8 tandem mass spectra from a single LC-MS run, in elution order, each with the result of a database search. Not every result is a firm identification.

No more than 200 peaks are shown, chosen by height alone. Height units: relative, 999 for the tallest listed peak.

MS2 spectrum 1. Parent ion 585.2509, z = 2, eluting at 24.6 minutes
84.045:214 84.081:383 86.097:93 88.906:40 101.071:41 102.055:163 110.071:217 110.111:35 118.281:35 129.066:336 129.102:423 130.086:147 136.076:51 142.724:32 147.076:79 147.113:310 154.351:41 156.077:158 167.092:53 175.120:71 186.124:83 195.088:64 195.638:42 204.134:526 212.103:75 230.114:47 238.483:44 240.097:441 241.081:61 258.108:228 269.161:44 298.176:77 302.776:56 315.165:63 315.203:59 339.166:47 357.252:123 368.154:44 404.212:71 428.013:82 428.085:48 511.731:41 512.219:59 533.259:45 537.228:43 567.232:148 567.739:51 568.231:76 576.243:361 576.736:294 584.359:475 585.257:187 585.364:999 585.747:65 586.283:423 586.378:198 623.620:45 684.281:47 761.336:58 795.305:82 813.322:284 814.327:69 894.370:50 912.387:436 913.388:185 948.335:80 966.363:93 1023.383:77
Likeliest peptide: EQVEEEAEGK with a sodium ion in place of a proton (+21.982 Da); the site is not settled
Confidence in the match: 90%
Runners-up: -
Identified fragments:
204.134 y2+
240.097 b2-H2O+
912.387 y8+
129.102 y1-H2O+
84.081 immonium K-NH3
576.243 p-H2O++
147.113 y1+
576.736 p-NH3++
813.322 y7+
258.108 b2+
84.045 immonium E-H2O
913.388 y8+ M+1
102.055 a1+
130.086 y1-NH3+
966.363 b8+
186.124 y2-H2O+
795.305 y7-H2O+
1023.383 b9+
404.212 y4+
814.327 y7+ M+1
315.165 y3-H2O+
241.081 b2-NH3+
512.219 y9-NH3++
894.370 y8-H2O+
684.281 y6+
339.166 b3-H2O+
230.114 a2+
533.259 y5+
101.071 immonium Q
511.731 y9-H2O++

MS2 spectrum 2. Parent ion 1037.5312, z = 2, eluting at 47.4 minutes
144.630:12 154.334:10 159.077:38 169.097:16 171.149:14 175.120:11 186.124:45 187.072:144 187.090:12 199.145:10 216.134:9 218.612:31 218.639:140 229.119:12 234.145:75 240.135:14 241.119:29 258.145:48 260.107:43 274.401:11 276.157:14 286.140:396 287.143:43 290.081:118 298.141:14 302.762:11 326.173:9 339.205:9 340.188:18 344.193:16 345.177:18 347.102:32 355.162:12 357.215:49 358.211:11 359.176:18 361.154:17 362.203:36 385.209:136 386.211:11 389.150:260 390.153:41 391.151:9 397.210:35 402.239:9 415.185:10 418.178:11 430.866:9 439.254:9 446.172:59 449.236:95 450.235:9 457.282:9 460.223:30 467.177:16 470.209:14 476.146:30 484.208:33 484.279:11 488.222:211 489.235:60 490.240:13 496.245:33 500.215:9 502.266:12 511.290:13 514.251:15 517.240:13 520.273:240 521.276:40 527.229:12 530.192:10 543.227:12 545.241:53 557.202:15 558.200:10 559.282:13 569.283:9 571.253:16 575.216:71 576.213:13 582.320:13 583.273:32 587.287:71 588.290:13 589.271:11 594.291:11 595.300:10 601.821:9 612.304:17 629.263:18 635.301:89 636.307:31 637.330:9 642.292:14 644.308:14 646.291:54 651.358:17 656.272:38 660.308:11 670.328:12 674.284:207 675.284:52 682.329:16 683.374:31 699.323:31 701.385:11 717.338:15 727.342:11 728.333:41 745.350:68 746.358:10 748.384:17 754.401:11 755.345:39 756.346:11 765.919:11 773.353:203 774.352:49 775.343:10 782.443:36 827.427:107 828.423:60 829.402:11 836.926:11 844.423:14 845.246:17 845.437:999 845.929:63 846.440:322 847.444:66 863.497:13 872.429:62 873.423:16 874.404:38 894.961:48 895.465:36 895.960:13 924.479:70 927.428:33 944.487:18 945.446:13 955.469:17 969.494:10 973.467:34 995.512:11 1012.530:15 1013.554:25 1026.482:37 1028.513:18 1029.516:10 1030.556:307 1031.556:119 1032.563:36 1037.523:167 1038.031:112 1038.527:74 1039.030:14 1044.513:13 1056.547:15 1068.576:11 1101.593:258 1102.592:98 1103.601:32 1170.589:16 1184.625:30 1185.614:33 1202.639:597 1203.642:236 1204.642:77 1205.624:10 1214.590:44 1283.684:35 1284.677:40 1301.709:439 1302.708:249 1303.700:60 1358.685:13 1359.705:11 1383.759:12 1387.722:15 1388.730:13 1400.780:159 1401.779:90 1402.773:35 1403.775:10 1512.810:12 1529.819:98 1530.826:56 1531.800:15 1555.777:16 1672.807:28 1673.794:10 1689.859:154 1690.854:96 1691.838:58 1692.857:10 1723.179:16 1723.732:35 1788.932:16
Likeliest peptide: GEVVC(cam)EVVTAK(cam)PLDASQSK
Confidence in the match: 75%
Runners-up: -
Identified fragments:
845.437 y8+
1202.639 y11+
1301.709 y12+
286.140 b3+
846.440 y8+ M+1
1030.556 y9+
389.150 internal VC(cam)E
1101.593 y10+
1302.708 y12+ M+1
520.273 y5+
1203.642 y11+ M+1
488.222 internal EVVC(cam)
674.284 b6+
773.353 b7+
1037.523 p++
1400.780 y13+
1689.859 y15+
187.072 b2+
385.209 b4+
1031.556 y9+ M+1
290.081 internal C(cam)E
1038.031 p++ M+1
827.427 y8-H2O+
1102.592 y10+ M+1
1529.819 y14+
1690.854 y15+ M+1
449.236 y4+
1401.779 y13+ M+1
635.301 y6+
1204.642 y11+ M+2
234.145 y2+
1038.527 p++ M+2
847.444 y8+ M+2
872.429 b8+
828.423 y8-H2O+ M+1
1303.700 y12+ M+2
1530.826 y14+ M+1
646.291 a6+
545.241 b5+
675.284 b6+ M+1
357.215 a4+
774.352 b7+ M+1
894.961 y16++
258.145 a3+
260.107 internal VC(cam)
287.143 b3+ M+1
390.153 internal VC(cam)E M+1
521.276 y5+ M+1
1284.677 y12-NH3+
755.345 b7-H2O+
159.077 a2+
656.272 b6-H2O+
362.203 y3+
895.465 y16++ M+1
1032.563 y9+ M+2
397.210 internal PLDA
1402.773 y13+ M+2
973.467 b9+
1185.614 y11-NH3+
1103.601 y10+ M+2
636.307 y6+ M+1
1184.625 y11-H2O+
345.177 y3-NH3+
359.176 internal VVC(cam)
748.384 y7+
651.358 y12++
612.304 internal PLDASQ
1788.932 y16+
344.193 y3-H2O+
1039.030 p++ M+3
171.149 internal VV-CO
844.423 a8+
1044.513 b10+
895.960 y16++ M+2
511.290 internal K(cam)PLD
1383.759 y13-NH3+
502.266 y5-H2O+
229.119 internal EV
527.229 b5-H2O+
756.346 b7-H2O+ M+1
358.211 internal TAK(cam)
386.211 b4+ M+1
1403.775 y13+ M+3
199.145 internal VV
326.173 internal PLD
601.821 y11++
216.134 y2-H2O+

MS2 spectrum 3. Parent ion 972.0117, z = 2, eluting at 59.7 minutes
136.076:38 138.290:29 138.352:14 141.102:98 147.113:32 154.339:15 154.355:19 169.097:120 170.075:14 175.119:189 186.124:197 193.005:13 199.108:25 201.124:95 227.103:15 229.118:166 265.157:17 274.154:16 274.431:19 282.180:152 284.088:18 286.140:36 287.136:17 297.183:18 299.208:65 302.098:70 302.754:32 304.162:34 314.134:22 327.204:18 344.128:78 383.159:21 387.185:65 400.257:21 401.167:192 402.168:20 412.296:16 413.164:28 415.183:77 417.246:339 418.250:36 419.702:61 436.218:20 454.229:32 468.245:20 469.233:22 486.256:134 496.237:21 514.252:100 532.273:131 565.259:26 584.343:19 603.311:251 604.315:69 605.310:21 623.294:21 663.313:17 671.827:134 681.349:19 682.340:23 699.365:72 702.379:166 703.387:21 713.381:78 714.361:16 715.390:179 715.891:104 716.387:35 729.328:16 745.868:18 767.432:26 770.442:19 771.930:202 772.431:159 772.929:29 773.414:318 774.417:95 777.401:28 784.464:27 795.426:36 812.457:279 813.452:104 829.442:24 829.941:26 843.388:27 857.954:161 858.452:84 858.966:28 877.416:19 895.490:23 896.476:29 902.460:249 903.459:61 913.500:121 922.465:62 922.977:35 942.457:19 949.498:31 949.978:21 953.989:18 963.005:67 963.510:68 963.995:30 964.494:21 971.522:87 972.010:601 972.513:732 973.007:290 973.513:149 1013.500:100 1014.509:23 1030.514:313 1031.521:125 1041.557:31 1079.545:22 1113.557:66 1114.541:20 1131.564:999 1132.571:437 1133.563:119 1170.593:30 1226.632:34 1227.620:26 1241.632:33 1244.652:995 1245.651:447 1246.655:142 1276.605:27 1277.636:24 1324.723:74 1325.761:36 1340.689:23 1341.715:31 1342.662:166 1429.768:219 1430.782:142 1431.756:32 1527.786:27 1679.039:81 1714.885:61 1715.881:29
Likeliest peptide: VEGDLK(cam)LTQEAVADLER
Confidence in the match: 90%
Runners-up: -
Chemical formula: C82H139N23O31
Stretches of unproven order: none
Identified fragments:
1131.564 y10+
1244.652 y11+
972.513 p++ M+1
972.010 p++
1245.651 y11+ M+1
1132.571 y10+ M+1
417.246 y3+
773.414 y7+
1030.514 y9+
973.007 p++ M+2
812.457 b7+
603.311 y5+
902.460 y8+
1429.768 y12+
771.930 y13++
401.167 b4+
175.119 y1+
715.390 y12++
229.118 b2+
702.379 y6+
857.954 y15++
772.431 y13++ M+1
973.513 p++ M+3
1246.655 y11+ M+2
1430.782 y12+ M+1
486.256 a5+
532.273 y4+
1031.521 y9+ M+1
913.500 b8+
715.891 y12++ M+1
1013.500 y9-NH3+
514.252 b5+
774.417 y7+ M+1
201.124 a2+
858.452 y15++ M+1
415.183 internal EGDL
699.365 b6+
302.098 internal EGD
604.315 y5+ M+1
963.510 p-H2O++ M+1
963.005 p-H2O++
1113.557 y10-H2O+
299.208 internal LK(cam)
922.465 y16++
903.459 y8+ M+1
1714.885 y15+
286.140 b3+
795.426 b7-NH3+
418.250 y3+ M+1
716.387 y12++ M+2
304.162 y2+
1226.632 y11-H2O+
1241.632 b11+
1041.557 b9+
1170.593 b10+
1715.881 y15+ M+1
772.929 y13++ M+2
896.476 b8-NH3+
1227.620 y11-NH3+
829.941 y14++ M+1
829.442 y14++
1014.509 y9-NH3+ M+1
682.340 b6-NH3+
895.490 b8-H2O+
383.159 b4-H2O+
400.257 internal K(cam)LT
703.387 y6+ M+1
496.237 b5-H2O+
1114.541 y10-NH3+
402.168 b4+ M+1
681.349 b6-H2O+
284.088 internal EGD-H2O
287.136 y2-NH3+

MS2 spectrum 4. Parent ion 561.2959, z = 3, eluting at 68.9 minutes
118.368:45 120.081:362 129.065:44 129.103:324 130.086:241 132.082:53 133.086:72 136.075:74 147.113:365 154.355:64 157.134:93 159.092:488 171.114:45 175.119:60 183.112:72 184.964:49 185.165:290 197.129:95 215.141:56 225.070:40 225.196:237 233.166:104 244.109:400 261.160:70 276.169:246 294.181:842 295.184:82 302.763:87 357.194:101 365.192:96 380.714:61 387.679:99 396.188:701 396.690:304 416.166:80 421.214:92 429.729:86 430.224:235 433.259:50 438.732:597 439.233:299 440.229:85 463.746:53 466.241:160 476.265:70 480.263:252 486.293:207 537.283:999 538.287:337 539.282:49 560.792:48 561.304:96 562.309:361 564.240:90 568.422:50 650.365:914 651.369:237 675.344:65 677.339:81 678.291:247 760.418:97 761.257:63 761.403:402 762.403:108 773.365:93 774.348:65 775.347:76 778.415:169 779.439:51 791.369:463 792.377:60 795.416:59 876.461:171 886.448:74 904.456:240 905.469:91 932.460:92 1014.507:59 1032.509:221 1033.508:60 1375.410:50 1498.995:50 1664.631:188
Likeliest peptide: LNHTLN(-nh3)DLQIGWFK
Confidence in the match: 70%
Runners-up: -
Identified fragments:
537.283 y4+
650.365 y5+
294.181 y2+
396.188 b7++
159.092 immonium W
791.369 b7+
761.403 y6-NH3+
244.109 internal GW
147.113 y1+
120.081 immonium F
538.287 y4+ M+1
129.103 y1-H2O+
396.690 b7++ M+1
480.263 y3+
276.169 y2-H2O+
130.086 y1-NH3+
904.456 b8+
651.369 y5+ M+1
1032.509 b9+
876.461 a8+
466.241 b4+
762.403 y6-NH3+ M+1
357.194 internal IGW
387.679 b7-NH3++
365.192 b3+
197.129 internal TL-H2O
773.365 b7-H2O+
295.184 y2+ M+1
886.448 b8-H2O+
774.348 b7-NH3+
1033.508 b9+ M+1
792.377 b7+ M+1
1014.507 b9-H2O+
215.141 internal TL
171.114 internal IG

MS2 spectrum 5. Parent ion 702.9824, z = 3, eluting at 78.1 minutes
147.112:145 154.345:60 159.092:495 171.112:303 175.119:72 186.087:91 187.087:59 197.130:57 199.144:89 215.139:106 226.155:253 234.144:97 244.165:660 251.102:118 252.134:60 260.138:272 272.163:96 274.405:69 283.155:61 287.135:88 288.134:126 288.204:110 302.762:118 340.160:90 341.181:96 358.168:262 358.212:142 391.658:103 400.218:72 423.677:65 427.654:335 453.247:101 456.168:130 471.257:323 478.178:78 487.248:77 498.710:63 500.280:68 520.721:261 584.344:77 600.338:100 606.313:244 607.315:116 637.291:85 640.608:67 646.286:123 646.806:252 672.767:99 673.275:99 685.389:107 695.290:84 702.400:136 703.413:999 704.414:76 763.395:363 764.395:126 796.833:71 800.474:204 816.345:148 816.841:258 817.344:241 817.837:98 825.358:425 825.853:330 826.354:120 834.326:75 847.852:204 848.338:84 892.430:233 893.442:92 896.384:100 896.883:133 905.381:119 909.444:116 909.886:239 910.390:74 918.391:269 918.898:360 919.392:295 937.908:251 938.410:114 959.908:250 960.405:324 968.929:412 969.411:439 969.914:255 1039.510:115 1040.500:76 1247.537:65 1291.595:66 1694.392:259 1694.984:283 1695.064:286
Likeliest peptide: unidentified

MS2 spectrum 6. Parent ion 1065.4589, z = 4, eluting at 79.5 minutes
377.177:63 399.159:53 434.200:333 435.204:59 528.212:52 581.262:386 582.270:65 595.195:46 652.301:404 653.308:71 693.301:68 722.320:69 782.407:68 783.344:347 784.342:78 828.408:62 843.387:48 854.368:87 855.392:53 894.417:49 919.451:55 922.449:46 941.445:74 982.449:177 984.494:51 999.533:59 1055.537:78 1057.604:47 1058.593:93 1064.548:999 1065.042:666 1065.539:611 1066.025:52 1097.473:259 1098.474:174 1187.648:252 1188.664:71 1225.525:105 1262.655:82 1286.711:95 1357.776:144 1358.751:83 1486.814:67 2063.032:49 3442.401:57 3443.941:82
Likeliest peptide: EGVMEFLLMNHPLDC(cam)PIC(cam)DQGGEC(cam)DLQDQAMAFGSDR picked at isotope +3
Confidence in the match: 85%
Runners-up: -
Chemical formula: C176H271N49O62S6
Stretches of unproven order: E1-F6, M9-L26, S35-R37
Identified fragments:
652.301 y6+
581.262 y5+
783.344 y7+
434.200 y4+
1097.473 y10+
982.449 y9+
1098.474 y10+ M+1
1225.525 y11+
854.368 y8+
784.342 y7+ M+1
653.308 y6+ M+1
693.301 b6+
582.270 y5+ M+1
377.177 y3+
435.204 y4+ M+1
919.451 b8+
528.212 b5-H2O+

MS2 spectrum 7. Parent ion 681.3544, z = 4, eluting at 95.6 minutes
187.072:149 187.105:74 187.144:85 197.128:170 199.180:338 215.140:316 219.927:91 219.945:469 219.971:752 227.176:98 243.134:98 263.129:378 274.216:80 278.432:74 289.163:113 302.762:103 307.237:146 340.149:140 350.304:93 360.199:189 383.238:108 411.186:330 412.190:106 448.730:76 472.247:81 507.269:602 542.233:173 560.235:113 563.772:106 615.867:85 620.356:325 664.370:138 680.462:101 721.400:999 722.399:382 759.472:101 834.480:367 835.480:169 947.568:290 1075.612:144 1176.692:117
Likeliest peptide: ELDAMLGEASGPINFTQLLTLFANR picked at isotope +1
Confidence in the match: 85%
Runners-up: -
Chemical formula: C121H193N31O38S
Stretches of unproven order: E1-L2, D3-M5, L6-F15, N24-R25
Identified fragments:
721.400 y6+
507.269 y4+
722.399 y6+ M+1
834.480 y7+
199.180 internal LL-CO
411.186 b4-H2O+
620.356 y5+
215.140 a2+
947.568 y8+
360.199 y3+
542.233 b5-H2O+
835.480 y7+ M+1
187.072 internal DA
1075.612 y9+
340.149 b3-H2O+
1176.692 y10+
560.235 b5+
289.163 y2+
412.190 b4-H2O+ M+1
243.134 b2+
227.176 internal LL

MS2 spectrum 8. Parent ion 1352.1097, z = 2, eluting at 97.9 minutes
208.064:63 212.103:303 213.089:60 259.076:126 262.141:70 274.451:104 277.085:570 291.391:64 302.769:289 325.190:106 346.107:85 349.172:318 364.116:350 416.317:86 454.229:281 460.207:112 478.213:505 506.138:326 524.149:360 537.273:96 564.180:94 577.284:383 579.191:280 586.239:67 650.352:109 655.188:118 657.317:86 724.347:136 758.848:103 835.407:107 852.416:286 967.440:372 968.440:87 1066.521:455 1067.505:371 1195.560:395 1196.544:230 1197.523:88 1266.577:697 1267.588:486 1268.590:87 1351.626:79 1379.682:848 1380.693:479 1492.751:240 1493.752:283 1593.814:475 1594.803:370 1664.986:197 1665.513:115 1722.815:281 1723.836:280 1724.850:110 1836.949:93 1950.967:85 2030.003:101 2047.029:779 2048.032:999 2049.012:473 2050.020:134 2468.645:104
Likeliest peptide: M(ox)ESC(cam)MPNLETILAEVDQFVESDK picked at isotope +2
Confidence in the match: 99%
Runners-up: -
Chemical formula: C113H181N27O43S3
Stretches of unproven order: M1-E2, P6-L8, D22-K23
Identified fragments:
2048.032 y18+ M+1
1379.682 y12+
2047.029 y18+
1266.577 y11+
277.085 b2+
478.213 y4+
1267.588 y11+ M+1
1380.693 y12+ M+1
1593.814 y14+
1066.521 y9+
1195.560 y10+
577.284 y5+
967.440 y8+
524.149 b4+
364.116 b3+
506.138 b4-H2O+
349.172 y3+
212.103 internal PN
852.416 y7+
1493.752 y13+ M+1
454.229 internal PNLE
1722.815 y15+
1492.751 y13+
724.347 y6+
259.076 b2-H2O+
655.188 b5+
460.207 y4-H2O+
325.190 internal PNL
2030.003 y18-NH3+
968.440 y8+ M+1
1268.590 y11+ M+2
346.107 b3-H2O+
262.141 y2+
213.089 b2-CH4SO+

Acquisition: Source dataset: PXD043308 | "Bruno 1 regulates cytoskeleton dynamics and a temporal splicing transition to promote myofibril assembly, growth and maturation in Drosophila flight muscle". The sample derives from Drosophila melanogaster. Experimental condition: material: flight muscle. Protease for the digest: trypsin. MS/MS on Q Exactive HF, fragmentation by HCD.